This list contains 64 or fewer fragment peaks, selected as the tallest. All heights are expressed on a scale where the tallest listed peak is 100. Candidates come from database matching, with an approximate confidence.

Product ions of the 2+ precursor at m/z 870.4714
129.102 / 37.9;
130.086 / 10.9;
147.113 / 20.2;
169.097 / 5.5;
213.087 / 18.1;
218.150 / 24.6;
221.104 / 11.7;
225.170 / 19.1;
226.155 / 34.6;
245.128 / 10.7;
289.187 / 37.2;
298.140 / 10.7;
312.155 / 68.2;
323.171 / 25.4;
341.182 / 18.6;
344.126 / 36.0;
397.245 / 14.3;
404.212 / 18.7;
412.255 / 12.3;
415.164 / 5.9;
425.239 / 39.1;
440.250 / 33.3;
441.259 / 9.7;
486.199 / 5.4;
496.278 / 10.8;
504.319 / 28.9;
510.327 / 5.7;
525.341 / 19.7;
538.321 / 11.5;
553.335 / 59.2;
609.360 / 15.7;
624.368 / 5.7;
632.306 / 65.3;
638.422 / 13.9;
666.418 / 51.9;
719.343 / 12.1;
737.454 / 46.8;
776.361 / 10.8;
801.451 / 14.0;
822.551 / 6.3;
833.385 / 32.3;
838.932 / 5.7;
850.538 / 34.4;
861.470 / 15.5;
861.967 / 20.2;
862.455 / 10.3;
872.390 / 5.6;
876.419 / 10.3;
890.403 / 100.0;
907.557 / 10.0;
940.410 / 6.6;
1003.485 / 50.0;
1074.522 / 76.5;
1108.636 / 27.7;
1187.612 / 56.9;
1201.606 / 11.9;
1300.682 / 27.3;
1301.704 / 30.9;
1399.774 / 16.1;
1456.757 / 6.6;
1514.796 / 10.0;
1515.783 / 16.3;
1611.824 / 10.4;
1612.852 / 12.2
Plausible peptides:
1. KPDVIIALGGGSPMDAAK (very strong, 99%)
Mods: none
Formula: C76H130N20O24S
Monoisotopic mass: 1738.9288 Da
Mass error: -0.3 ppm
Intensity explained: 83%
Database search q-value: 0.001
Observed mass: 1738.928 Da
Order not fixed by the main ion series: P13-M14
Explained peaks: 129.102 -> y1-H2O; 130.086 -> y1-NH3; 147.113 -> y1; 213.087 -> int. PD; 218.150 -> y2; 226.155 -> b2; 289.187 -> y3; 312.155 -> int. PDV; 323.171 -> b3-H2O; 341.182 -> b3; 344.126 -> int. PMD; 404.212 -> y4; 412.255 -> a4; 415.164 -> int. PMDA; 425.239 -> int. PDVI; 440.250 -> b4; 486.199 -> int. PMDAA; 525.341 -> a5; 538.321 -> int. PDVII; 553.335 -> b5; 609.360 -> int. PDVIIA; 632.306 -> y6; 638.422 -> a6; 666.418 -> b6; 719.343 -> y7; 737.454 -> b7; 776.361 -> y8; 833.385 -> y9; 850.538 -> b8; 861.470 -> precursor-H2O++; 861.967 -> precursor-NH3++; 872.390 -> y10-H2O; 890.403 -> y10; 907.557 -> b9; 1003.485 -> y11; 1074.522 -> y12; 1108.636 -> b12; 1187.612 -> y13; 1300.682 -> y14; 1399.774 -> y15; 1514.796 -> y16; 1611.824 -> y17

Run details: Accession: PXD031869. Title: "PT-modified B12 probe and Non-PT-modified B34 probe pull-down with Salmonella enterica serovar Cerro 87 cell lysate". The sample under study is from Salmonella enterica subsp. enterica serovar Cerro. Pull-down of proteins from Salmonella enterica serovar Cerro 87 lysate using biotinylated DNA probes with or without phosphorothioate (PT) modification. The design compares proteins bound to the PT-modified probe (B12) with those bound to the non-PT probe (B34), which has the same sequence. The enzyme used for digestion was trypsin. The mass spectrometer used for acquisition was Q Exactive.